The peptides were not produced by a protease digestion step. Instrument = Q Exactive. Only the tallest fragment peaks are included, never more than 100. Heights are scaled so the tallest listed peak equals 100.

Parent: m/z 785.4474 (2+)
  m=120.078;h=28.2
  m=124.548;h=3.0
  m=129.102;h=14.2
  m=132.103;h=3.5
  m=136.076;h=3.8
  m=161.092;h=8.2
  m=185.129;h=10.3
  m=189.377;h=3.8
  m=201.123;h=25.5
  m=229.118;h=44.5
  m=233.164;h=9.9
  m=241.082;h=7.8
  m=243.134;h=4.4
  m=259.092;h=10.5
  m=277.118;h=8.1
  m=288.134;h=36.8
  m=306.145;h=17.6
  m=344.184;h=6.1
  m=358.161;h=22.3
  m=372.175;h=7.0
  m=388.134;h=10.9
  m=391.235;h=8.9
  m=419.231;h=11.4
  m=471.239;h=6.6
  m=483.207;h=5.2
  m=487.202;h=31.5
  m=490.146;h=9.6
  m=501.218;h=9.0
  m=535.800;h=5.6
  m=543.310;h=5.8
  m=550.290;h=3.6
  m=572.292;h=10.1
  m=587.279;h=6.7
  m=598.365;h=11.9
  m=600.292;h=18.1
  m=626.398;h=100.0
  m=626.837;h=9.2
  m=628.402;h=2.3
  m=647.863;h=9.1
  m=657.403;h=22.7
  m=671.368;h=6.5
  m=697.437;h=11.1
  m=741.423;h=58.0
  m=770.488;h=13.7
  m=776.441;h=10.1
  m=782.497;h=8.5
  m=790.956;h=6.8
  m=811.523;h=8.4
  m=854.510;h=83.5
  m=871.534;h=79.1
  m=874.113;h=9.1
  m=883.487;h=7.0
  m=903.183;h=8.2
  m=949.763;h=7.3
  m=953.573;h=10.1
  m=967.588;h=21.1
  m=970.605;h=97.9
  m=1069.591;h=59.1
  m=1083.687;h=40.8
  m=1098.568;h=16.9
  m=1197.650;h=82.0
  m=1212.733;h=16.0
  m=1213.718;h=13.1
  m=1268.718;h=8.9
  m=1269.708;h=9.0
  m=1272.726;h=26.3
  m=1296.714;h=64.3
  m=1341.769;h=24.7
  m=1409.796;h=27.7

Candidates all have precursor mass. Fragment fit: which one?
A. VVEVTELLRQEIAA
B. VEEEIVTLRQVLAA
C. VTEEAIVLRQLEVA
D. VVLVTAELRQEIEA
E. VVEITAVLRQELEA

Best fit: B
Series b and y, matched ions: 3 for A, 16 for B, 1 for C, 0 for D and 0 for E.

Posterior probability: 0.99
Labelled peaks:
161.092  y2
657.403  y6
770.488  y7
871.534  y8
970.605  y9
1083.687  y10
1212.733  y11
1341.769  y12
229.118  b2
358.161  b3
487.202  b4
600.292  b5
1069.591  b9
1197.650  b10
1296.714  b11
1409.796  b12
854.510  y8-NH3
953.573  y9-NH3
201.123  a2
572.292  a5
1268.718  a11
776.441  prec-H2O++
185.129  int(LA)
241.082  int(EE-H2O)
243.134  int(EI)
259.092  int(EE)
372.175  int(EEI)
388.134  int(EEE)
501.218  int(EEEI)